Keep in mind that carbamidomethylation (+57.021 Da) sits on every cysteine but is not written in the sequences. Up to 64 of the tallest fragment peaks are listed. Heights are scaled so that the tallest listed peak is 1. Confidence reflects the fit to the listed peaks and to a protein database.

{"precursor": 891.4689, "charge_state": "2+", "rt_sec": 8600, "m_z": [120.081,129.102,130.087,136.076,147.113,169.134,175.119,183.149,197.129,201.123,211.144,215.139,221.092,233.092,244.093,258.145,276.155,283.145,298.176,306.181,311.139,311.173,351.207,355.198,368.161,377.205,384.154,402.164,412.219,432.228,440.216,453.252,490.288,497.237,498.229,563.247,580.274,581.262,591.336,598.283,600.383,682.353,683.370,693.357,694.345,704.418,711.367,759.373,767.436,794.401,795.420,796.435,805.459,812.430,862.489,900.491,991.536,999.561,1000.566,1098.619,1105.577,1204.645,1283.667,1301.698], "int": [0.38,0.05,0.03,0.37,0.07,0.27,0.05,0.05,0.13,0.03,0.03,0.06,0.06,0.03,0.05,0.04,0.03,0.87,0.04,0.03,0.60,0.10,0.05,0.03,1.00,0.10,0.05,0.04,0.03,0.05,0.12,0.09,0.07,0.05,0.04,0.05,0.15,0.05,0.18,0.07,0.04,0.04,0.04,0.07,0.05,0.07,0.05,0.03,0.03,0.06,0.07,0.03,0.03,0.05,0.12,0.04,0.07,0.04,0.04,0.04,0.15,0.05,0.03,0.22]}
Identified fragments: 147.113 is y1 +K; 276.155 is y2 +E; 377.205 is y3 +T; 490.288 is y4 +L; 591.336 is y5 +T; 704.418 is y6 +I; 862.489 is y8 +GT; 991.536 is y9 +E; 1105.577 is y10 +N; 1204.645 is y11 +V; 1301.698 is y12 +P; 311.139 is b2 +FY; 368.161 is b3 +G; 129.102 is y1-H2O; 130.087 is y1-NH3; 258.145 is y2-H2O; 283.145 is a2; 169.134 is PV-CO internal; 183.149 is LP-CO internal; 197.129 is PV internal; 211.144 is LP internal; 215.139 is TI internal; 221.092 is YG internal; 244.093 is NE internal; 311.173 is PVN internal; 402.164 is NEGT internal; 440.216 is PVNE internal; 497.237 is PVNEG internal; 598.283 is PVNEGT internal; 120.081 is imm. F; 136.076 is imm. Y
Rank 1: FYGLPVNEGTITLTEK
Confidence: confident, 99%
Alternative assignments: n/a
Modifications: none; Molecular formula: C82H128N18O26; Theoretical neutral mass: 1780.9247 Da; Share of listed intensity explained: 78%; Protein's organism: Proteus mirabilis; Order not shown by the fragments: F1-Y2, G9-T10

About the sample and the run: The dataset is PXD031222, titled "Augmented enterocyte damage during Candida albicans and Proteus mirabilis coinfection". The study covers Candida albicans and Proteus mirabilis HI4320. Sample conditions: strain: HI4320; medium: KBM cell culture medium; treatment: none (unconditioned medium); time: 5 h. For digestion, trypsin was used. The measurements were made on Q Exactive HF.